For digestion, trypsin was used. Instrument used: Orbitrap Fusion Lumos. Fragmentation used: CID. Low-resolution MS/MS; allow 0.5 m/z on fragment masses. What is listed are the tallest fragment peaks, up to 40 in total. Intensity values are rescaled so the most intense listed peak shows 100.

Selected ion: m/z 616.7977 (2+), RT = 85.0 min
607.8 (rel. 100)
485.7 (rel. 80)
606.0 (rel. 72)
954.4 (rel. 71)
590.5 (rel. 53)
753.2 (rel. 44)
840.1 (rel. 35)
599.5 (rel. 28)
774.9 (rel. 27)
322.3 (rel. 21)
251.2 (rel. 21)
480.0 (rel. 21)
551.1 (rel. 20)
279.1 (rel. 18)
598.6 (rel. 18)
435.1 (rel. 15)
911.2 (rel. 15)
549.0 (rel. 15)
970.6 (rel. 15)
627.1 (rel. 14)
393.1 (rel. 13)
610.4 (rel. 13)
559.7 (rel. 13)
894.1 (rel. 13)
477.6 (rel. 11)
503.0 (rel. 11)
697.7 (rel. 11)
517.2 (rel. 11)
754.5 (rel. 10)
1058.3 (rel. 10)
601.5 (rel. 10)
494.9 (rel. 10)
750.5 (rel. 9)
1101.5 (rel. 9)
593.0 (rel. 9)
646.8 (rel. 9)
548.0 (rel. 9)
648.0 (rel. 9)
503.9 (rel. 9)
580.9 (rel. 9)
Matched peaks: y2 322.3, y3 435.1, y4 549.0, y5 606.0, y6 753.2, y7 840.1, y8 954.4, y8 2+ 477.6, y9 1101.5, y9 2+ 551.1, b2 279.1, b3 393.1, b4 480.0, b5 627.1, b8 911.2, b9 1058.3, b8-NH3 894.1, parent-H2O 2+ 607.8
First choice: MFNSFGNIFR (prob. 99%)
Mods: none
Formula: C57H81N15O14S
Calculated monoisotopic mass: 1231.5808 Da
Error: +0.0 ppm
Bond coverage: 9 of 9
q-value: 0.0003
Precursor neutral mass: 1231.581 Da